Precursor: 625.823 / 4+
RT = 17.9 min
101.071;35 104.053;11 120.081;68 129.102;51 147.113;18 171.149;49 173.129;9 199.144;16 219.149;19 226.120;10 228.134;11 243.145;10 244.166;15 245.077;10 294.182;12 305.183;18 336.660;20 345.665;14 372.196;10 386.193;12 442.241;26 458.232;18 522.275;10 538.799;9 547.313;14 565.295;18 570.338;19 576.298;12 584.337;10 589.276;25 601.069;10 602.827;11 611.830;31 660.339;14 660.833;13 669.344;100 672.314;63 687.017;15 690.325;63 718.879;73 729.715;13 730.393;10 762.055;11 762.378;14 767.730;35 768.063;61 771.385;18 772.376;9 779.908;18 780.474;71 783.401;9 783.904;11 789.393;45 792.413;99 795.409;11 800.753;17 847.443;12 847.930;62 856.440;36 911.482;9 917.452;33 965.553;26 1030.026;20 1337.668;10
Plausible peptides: {"KNNTMTVQFVDEQGQPIKHSAK": "99%"}
Monoisotopic mass: 2499.2540 Da; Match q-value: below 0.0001; Protein's organism: Akkermansia muciniphila; Observed mass: 2499.263 Da
Labelled peaks:
147.113  y1
305.183  y3
442.241  y4
570.338  y5
780.474  y7
965.553  y9
547.313  y10(2+)
611.830  y11(2+)
669.344  y12(2+)
718.879  y13(2+)
792.413  y14(2+)
856.440  y15(2+)
243.145  b2
458.232  b4
589.276  b5
690.325  b6
345.665  b6(2+)
789.393  b7
917.452  b8
1030.026  b18(2+)
687.017  b18(3+)
129.102  y1-H2O
538.799  y10-NH3(2+)
602.827  y11-H2O(2+)
660.339  y12-H2O(2+)
660.833  y12-NH3(2+)
783.401  y14-H2O(2+)
783.904  y14-NH3(2+)
847.443  y15-H2O(2+)
847.930  y15-NH3(2+)
226.120  b2-NH3
672.314  b6-H2O
336.660  b6-H2O(2+)
771.385  b7-H2O
386.193  b7-H2O(2+)
228.134  int(VQ)
245.077  int(DE)
101.071  imm. Q
104.053  imm. M
120.081  imm. F

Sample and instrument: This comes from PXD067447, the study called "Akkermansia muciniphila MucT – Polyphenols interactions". The sample is from Akkermansia muciniphila ATCC BAA-835. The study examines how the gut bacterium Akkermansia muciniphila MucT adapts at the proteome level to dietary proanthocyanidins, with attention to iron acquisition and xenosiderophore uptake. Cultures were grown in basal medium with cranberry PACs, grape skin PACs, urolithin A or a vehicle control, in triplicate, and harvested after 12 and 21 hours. Digestion: trypsin. The instrument was Orbitrap Exploris 480, and the fragmentation method was HCD.